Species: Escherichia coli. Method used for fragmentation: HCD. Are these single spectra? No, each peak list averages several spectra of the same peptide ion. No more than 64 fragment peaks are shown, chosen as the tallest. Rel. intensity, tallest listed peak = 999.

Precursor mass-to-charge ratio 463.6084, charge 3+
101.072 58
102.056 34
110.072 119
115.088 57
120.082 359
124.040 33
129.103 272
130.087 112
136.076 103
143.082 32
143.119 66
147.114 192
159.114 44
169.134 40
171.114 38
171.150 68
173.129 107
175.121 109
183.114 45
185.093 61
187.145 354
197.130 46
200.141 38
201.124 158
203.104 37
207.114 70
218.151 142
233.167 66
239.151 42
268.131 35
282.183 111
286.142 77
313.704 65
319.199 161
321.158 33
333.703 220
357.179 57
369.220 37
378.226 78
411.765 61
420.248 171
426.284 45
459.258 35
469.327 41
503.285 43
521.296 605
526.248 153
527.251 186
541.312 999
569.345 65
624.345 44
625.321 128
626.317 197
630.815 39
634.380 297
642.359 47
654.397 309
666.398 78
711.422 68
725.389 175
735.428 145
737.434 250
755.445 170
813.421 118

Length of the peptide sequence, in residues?
Peptide length = 13 residues.

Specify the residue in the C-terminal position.
The residue is lysine (K).

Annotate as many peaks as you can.
y1+ 147.114, y2+ 218.151, y3+ 319.199, y4+ 420.248, y5+ 521.296, y6+ 634.380, y7+ 735.428, b4+ 426.284, b5+ 541.312, b6+ 654.397, b7+ 755.445, b7++ 378.226, y1-H2O+ 129.103, y1-NH3+ 130.087, y2-H2O+ 200.141, y2-NH3+ 201.124, y5-H2O+ 503.285, b2-NH3+ 239.151, b2-NH3++ 120.082, b7-H2O+ 737.434, b7-H2O++ 369.220, internal GL-CO 143.119, internal GL 171.114, internal TT-H2O 185.093, internal TT 203.104, internal GLD 286.142

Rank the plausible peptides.
VRGLDITITTTAK (0.99)

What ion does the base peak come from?
The peak at m/z 541.312 is assigned to b5+, which represents the first 5 residues (VRGLD), charge 1+.